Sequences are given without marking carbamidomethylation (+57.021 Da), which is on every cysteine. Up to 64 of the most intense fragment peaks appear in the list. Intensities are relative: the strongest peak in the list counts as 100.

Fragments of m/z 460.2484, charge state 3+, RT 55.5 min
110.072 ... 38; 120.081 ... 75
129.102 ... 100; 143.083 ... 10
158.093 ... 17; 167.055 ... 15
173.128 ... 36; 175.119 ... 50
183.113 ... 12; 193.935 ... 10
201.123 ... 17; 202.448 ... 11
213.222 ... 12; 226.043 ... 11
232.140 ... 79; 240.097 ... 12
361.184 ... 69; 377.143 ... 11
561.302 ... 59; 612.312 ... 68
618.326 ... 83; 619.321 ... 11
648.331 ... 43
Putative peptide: KLGGFDLSTVEGR
Certainty: 99%
Formula: C60H99N17O20
Calculated mass: 1377.7252 Da
Precursor mass error: -1.3 ppm
Explained intensity: 65%
Bonds covered: 6 of 12
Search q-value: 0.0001
Observed mass: 1377.723 Da
Residues whose order the peaks leave open: K1-D6, T9-V10
Identified fragments: 618.326 [b6]; 232.140 [y2]; 120.081 [immonium F]; 361.184 [y3]; 561.302 [y5]; 175.119 [y1]; 648.331 [y6]; 173.128 [int LS-CO]; 158.093 [y1-NH3]; 201.123 [int LS]; 183.113 [int LS-H2O]; 377.143 [int GGFD]

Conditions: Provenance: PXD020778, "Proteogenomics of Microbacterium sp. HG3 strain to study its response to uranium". Biological source: Microbacterium sp. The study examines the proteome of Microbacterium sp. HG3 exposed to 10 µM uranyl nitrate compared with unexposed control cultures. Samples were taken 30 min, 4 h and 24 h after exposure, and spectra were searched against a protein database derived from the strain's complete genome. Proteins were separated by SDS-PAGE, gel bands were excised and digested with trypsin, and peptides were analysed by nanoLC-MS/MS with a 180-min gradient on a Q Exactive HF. The sample: strain: HG3. Digestion protease: trypsin. The instrument used was Q Exactive HF.